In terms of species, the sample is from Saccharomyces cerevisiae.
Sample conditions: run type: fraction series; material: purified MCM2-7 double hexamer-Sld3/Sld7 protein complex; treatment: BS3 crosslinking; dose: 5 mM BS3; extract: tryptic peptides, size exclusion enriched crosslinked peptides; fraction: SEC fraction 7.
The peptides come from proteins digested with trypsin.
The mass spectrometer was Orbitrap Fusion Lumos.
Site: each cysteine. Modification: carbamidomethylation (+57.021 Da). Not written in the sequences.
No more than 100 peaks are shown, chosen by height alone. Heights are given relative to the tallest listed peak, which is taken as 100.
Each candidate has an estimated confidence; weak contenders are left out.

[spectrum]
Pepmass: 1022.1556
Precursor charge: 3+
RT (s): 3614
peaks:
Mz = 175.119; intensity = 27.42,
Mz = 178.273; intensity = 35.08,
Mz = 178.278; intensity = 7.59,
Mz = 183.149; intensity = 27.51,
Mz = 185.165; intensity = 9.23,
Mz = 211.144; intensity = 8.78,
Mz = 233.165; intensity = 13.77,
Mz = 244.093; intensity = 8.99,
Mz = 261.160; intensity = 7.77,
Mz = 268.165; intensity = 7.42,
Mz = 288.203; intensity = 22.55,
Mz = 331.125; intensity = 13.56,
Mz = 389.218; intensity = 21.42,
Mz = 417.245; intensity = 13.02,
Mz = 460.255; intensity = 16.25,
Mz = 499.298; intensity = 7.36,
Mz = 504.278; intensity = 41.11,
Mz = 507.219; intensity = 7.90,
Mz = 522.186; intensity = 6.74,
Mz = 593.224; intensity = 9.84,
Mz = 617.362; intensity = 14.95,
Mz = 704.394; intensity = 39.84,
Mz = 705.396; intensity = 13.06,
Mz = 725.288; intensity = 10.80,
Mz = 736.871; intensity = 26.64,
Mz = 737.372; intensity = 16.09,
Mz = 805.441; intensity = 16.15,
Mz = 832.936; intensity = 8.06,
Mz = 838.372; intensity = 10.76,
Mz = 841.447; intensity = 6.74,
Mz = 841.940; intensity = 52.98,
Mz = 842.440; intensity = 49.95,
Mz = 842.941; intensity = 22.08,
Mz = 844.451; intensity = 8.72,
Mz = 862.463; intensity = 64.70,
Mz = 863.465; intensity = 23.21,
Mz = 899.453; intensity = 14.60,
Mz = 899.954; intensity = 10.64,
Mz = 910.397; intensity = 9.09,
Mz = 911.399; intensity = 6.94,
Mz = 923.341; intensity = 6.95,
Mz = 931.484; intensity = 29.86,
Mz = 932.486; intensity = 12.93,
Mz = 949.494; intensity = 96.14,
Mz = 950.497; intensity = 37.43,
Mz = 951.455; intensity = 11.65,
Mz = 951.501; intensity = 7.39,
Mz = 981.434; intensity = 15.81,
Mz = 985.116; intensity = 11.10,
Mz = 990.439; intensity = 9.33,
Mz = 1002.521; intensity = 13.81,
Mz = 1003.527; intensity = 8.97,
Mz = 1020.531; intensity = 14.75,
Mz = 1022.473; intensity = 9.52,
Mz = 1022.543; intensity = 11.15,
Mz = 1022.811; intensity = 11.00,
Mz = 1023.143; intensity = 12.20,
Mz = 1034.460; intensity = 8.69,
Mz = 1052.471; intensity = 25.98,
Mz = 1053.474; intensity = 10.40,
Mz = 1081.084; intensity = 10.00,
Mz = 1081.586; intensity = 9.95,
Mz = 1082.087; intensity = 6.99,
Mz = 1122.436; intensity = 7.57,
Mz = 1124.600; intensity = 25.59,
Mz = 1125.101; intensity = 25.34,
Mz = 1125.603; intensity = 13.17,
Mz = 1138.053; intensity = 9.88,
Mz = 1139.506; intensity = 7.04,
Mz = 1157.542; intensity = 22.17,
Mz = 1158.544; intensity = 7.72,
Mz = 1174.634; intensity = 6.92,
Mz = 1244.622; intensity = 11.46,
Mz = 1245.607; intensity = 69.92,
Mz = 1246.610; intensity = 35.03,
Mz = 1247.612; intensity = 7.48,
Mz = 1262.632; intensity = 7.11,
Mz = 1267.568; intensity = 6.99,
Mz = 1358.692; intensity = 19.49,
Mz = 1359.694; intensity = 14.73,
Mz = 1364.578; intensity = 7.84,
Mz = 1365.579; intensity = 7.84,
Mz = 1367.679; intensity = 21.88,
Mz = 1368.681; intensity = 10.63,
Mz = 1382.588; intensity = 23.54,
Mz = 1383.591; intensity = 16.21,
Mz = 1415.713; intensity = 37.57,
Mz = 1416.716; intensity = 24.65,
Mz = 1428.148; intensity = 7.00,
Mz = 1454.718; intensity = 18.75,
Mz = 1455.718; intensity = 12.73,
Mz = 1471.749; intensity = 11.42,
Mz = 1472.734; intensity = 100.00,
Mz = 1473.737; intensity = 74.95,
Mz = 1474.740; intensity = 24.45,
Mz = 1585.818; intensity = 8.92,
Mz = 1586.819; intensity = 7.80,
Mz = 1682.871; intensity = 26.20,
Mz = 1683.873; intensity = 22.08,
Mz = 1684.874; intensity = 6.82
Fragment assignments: none
Likeliest peptide: no reliable match
Neutral mass: 3063.445 Da